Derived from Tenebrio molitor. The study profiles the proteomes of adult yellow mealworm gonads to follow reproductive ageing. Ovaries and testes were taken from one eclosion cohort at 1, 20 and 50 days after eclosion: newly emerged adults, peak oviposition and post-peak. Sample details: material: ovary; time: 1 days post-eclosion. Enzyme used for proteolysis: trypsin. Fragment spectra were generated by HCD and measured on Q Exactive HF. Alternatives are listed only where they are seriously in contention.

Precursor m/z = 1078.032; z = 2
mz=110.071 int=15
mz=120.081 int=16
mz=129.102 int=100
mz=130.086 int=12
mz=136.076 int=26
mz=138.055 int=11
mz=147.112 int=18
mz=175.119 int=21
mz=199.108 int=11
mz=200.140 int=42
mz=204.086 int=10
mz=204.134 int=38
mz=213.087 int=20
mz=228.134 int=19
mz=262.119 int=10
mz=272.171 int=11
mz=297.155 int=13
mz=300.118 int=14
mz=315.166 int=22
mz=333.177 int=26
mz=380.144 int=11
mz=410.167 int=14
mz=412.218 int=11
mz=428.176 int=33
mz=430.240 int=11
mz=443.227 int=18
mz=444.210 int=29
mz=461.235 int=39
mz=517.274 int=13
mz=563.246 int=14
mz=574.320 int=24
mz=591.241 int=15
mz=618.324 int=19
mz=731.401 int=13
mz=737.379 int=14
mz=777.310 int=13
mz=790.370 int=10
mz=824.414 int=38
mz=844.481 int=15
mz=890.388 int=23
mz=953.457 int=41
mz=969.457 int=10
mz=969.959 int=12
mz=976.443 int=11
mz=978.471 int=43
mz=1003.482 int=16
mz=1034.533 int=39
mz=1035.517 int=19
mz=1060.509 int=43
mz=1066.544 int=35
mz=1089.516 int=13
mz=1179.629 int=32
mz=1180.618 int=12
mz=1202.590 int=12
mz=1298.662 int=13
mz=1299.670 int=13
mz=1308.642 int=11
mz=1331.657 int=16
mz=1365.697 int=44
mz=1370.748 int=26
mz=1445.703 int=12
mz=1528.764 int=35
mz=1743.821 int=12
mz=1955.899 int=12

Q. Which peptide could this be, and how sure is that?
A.
* AKPDSQYGELIESYIQEGK, 99%

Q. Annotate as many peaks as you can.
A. 129.10 is y1-H2O; 1365.70 is y12; 978.47 is y17^2; 200.14 is b2; 953.46 is y8; 461.24 is y4; 204.13 is y2; 824.41 is y7; 1066.54 is y9; 1528.76 is y13; 428.18 is internal-PDSQ; 1179.63 is y10; 444.21 is y4-NH3; 136.08 is immonium Y; 333.18 is y3; 574.32 is y5; 315.17 is y3-H2O; 213.09 is internal-PD; 147.11 is y1; 443.23 is y4-H2O; 1331.66 is b12; 591.24 is internal-PDSQY; 300.12 is internal-PDS; 737.38 is y6; 1089.52 is b10; 969.96 is y17-NH3^2; 1743.82 is y15; 1955.90 is y17; 1202.59 is b11; 130.09 is y1-NH3; 380.14 is internal-ESY; 976.44 is b9; 412.22 is b4; 1308.64 is y11; 790.37 is b7; 969.46 is y17-H2O^2

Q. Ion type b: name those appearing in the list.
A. b2, b4, b7, b9, b10, b11 and b12.

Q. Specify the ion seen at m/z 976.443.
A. m/z 976.443 is b9: the first 9 residues (AKPDSQYGE), charge 1+.

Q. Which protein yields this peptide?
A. UMP-CMP kinase (GEV33_003725, A0A8J6LH96), residues 66 to 84.